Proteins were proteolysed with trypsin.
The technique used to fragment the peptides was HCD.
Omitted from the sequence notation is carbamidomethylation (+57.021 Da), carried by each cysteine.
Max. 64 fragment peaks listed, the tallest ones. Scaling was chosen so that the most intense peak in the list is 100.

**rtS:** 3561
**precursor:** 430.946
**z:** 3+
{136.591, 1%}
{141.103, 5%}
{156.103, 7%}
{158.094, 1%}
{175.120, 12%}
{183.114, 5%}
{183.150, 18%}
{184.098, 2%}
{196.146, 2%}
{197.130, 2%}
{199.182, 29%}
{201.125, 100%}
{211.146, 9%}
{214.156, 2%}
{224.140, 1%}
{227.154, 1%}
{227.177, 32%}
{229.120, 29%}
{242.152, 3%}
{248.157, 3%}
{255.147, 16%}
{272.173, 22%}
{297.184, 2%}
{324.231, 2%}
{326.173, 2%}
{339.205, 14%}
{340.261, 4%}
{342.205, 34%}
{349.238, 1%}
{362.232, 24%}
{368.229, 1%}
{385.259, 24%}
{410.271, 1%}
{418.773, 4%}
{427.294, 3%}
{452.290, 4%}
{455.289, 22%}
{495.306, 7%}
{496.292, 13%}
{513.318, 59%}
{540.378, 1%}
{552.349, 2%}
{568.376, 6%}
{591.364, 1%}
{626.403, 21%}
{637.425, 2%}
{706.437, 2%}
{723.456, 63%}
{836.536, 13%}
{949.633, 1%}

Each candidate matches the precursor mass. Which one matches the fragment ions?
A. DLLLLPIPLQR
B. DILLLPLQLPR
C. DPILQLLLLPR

Answer B: DILLLPLQLPR.

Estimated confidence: 99%
Matched peaks:
y2++: 136.59
y1-NH3: 158.09
y1: 175.12
internal-LP-CO: 183.15
internal-IL-CO: 199.18
a2: 201.13
internal-LP: 211.15
internal-LQ-CO: 214.16
internal-IL: 227.18
b2: 229.12
internal-LQ: 242.15
y2-NH3: 255.15
y2: 272.17
internal-LLP: 324.23
internal-PLQ: 339.21
internal-ILL: 340.26
b3: 342.21
y6++: 362.23
y3-NH3: 368.23
y3: 385.26
y7++: 418.77
a4: 427.29
internal-LPLQ: 452.29
b4: 455.29
y4-H2O: 495.31
y4-NH3: 496.29
y4: 513.32
a5: 540.38
b5: 568.38
y5: 626.40
y6: 723.46
y7: 836.54
y8: 949.63